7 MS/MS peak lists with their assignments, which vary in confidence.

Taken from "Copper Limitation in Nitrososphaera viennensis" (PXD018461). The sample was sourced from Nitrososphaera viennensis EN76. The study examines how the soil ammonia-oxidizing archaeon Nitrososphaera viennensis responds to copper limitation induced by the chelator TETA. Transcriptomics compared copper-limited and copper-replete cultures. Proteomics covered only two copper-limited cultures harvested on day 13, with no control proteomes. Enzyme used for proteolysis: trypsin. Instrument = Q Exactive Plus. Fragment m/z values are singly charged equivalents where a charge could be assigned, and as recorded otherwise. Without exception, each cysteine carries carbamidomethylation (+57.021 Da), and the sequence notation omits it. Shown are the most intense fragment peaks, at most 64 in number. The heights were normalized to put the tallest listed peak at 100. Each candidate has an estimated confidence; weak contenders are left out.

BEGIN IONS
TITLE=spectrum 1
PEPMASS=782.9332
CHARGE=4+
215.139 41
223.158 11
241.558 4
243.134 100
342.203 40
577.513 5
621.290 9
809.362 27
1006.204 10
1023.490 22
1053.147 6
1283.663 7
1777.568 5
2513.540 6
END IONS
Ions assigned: 243.13 b2; 215.14 a2; 342.20 b3; 809.36 y9; 1023.49 y11; 621.29 y7
Rank 1: IEVLVADKLAKPIIDDIMKTISTGSASDGK, toss-up, 60%

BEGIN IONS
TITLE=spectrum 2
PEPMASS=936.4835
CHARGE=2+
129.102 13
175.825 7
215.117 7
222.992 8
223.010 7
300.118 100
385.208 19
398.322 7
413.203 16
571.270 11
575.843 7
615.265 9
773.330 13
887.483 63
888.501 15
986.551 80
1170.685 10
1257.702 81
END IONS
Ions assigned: 300.12 b3; 1257.70 y13; 986.55 y10; 887.48 y9; 385.21 int. LEAA; 413.20 int. PSDI; 773.33 b8; 129.10 y1-H2O; 571.27 int. PSDISA; 615.27 b6
Rank 1: SDPSDISAIVGELEAAVAK, very likely, 90%

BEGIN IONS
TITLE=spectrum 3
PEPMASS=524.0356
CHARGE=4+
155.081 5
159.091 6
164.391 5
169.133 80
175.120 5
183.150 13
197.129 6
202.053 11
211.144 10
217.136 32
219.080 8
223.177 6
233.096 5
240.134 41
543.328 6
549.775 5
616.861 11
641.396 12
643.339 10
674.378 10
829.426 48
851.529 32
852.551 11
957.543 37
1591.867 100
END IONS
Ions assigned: 1591.87 y13; 957.54 y8; 217.14 a2; 616.86 y10++; 674.38 y11++; 543.33 y9++; 175.12 y1
Rank 1: LMEKPFDFKALAERLER, very likely, 90%

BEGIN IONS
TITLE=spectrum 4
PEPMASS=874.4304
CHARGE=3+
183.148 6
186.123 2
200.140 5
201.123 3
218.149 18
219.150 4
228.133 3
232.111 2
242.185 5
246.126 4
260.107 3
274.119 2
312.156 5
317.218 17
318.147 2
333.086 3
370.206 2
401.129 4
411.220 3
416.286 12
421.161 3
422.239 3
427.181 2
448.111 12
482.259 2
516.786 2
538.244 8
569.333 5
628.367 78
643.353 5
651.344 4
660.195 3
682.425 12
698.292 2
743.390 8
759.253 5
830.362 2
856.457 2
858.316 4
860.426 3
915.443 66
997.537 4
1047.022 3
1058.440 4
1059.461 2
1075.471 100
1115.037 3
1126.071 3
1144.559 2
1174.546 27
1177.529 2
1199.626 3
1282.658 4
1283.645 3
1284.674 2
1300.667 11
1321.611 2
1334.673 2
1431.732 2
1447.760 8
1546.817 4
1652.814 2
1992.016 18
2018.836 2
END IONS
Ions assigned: 1075.47 y10; 628.37 y6; 915.44 y9; 1174.55 y11; 218.15 y2; 317.22 y3; 682.43 b6; 416.29 y4; 448.11 int. CGDD; 1300.67 b12; 1447.76 b13; 538.24 y10++; 743.39 y7; 569.33 b5; 312.16 int. PDV; 200.14 y2-H2O; 242.19 b2; 1282.66 b12-H2O; 1058.44 y10-NH3; 219.15 b4-H2O++; 1546.82 b14; 333.09 int. CGD; 201.12 y2-NH3; 1283.65 b12-NH3; 1199.63 b11; 260.11 int. VC; 228.13 int. NL; 427.18 int. DPDV; 232.11 int. VC-CO; 1321.61 y12; 482.26 int. PDVVA
Rank 1: LKNVNLSLDSDTFVCGDDPDVVAK, near certain, 99%

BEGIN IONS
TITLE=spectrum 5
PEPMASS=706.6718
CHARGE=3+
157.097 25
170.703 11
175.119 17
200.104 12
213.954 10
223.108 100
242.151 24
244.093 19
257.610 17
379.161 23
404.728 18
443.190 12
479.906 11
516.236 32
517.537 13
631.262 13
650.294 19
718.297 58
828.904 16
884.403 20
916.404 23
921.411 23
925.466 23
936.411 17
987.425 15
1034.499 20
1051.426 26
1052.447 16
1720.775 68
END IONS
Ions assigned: 1720.78 y15; 718.30 y6; 516.24 y4; 1051.43 y9; 157.10 b2; 916.40 y16-NH3++; 175.12 y1; 987.43 y9-CH4SO; 631.26 y5; 443.19 int. QNEA
Rank 1: VGLQNEAQVKDAFSDM[Oxidation]HGR, very likely, 90%

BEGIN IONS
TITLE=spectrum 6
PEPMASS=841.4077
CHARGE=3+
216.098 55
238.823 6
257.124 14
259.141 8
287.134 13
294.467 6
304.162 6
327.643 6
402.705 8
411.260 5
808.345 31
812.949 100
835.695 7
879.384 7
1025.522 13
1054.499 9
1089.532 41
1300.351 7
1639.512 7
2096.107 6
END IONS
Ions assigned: 216.10 b3; 1089.53 y11; 808.35 y8; 257.12 int. GAQ; 287.13 b4; 1025.52 y11-CH4SO; 1054.50 y19++; 259.14 a4; 879.38 y9
Rank 1: SAGAQVQEYEEIKPIAPESSGM[Oxidation]GK, very likely, 90%

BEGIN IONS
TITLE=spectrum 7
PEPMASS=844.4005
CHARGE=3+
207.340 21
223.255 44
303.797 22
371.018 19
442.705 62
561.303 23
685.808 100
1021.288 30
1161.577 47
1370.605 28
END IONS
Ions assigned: 685.81 y11++; 442.71 y7++; 1161.58 b11; 1370.61 y11
Rank 1: SPKEFTGEITAPPEYPM[Oxidation]EHAQR, toss-up, 60%